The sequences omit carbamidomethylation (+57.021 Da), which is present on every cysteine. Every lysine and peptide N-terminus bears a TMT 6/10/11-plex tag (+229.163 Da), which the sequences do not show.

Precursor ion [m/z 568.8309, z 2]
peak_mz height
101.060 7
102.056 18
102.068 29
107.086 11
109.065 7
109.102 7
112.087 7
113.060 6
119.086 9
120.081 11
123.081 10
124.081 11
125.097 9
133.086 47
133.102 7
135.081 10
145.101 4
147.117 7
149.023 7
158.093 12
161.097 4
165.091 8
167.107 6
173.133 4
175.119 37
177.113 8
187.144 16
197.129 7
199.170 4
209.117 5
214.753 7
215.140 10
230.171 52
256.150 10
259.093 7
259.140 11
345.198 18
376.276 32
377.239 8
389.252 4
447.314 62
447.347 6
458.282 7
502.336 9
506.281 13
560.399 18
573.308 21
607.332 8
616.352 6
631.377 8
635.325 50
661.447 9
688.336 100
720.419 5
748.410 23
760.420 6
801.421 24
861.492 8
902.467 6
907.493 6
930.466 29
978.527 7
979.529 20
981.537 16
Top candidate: FEEILTR (99%)
PTMs: only the fixed ones | Molecular formula: C49[13C]4H86N11[15N]O15 | Precursor mass error: +2.8 ppm | Explained intensity: 30% | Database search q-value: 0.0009 | From protein: Creatine kinase M-type (Ckm, P07310) | Residues: 308-314 | Taxon: Mus musculus | Observed mass: 1135.647 Da
Annotation:
ion	m/z
y1	175.119
y3	389.252
y4	502.336
y5	631.377
y6	760.420
b1	377.239
b2	506.281
b3	635.325
b4	748.410
b5	861.492
y1-17	158.093
y2-17	259.140
a3	607.332
a4	720.419
imm E	102.056
imm R-17	112.087
imm F	120.081
intact tag	230.171
Likely interfering peptide: DIDDLELTLAK/3 at m/z 568.67, with y1 376.276, y2 447.314, b2 458.282, y3 560.399, b3 573.308, y4 661.447, b4 688.336, b5 801.421, b6 930.466

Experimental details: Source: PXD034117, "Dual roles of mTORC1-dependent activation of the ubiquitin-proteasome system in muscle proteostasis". The sample is from Mus musculus. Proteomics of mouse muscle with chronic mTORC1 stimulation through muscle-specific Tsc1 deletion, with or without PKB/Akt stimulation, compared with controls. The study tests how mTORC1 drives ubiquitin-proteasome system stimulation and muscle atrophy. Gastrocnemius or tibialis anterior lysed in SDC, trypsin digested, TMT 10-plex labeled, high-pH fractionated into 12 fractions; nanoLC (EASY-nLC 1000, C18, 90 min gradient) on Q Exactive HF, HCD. Sample conditions: material: skeletal muscle. The sample was digested using trypsin. Instrument for these spectra: Q Exactive HF.